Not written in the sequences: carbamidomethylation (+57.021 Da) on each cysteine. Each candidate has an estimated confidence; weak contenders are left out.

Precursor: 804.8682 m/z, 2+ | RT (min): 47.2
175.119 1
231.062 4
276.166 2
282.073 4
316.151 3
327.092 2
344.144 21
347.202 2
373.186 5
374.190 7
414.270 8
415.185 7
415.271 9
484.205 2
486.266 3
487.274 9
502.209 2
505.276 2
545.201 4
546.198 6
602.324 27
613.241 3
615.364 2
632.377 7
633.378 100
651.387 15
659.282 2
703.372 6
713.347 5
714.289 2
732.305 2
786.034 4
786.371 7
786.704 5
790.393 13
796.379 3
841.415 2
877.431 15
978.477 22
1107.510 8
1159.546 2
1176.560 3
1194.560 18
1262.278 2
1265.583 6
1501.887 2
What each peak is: {"y1": 175.119, "y2": 276.166, "y3": 347.202, "y5": 505.276, "y6": 602.324, "y7": 703.372, "y8": 790.393, "y9": 877.431, "y10": 978.477, "y11": 1107.510, "y12": 1194.560, "y13": 1265.583, "b2": 231.062, "b3": 344.144, "b4": 415.185, "b5": 502.209, "b7": 732.305, "y12-18": 1176.560, "b5-18": 484.205, "b6-18": 613.241, "b7-18": 714.289, "a3": 316.151}
Sequence: DDLASETSSTPGTATR (99%)
Mods: none; Monoisotopic mass: 1607.7275 Da; Mass error: -3.5 ppm; From protein: Ribosomal L1 domain-containing protein 1 (Rsl1d1, G3GWL7); Location: 307-322; Observed mass: 1607.722 Da; Stretches of unproven order: G12-T13

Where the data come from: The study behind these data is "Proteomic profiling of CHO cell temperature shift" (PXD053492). Species sampled: Cricetulus griseus. Conditions of this sample: strain: CHO-K1 (monoclonal antibody producing); material: cells; medium: SFM-II; treatment: temperature shift to 31 °C. The digestion used trypsin. Recorded with HCD fragmentation (instrument: Orbitrap Eclipse).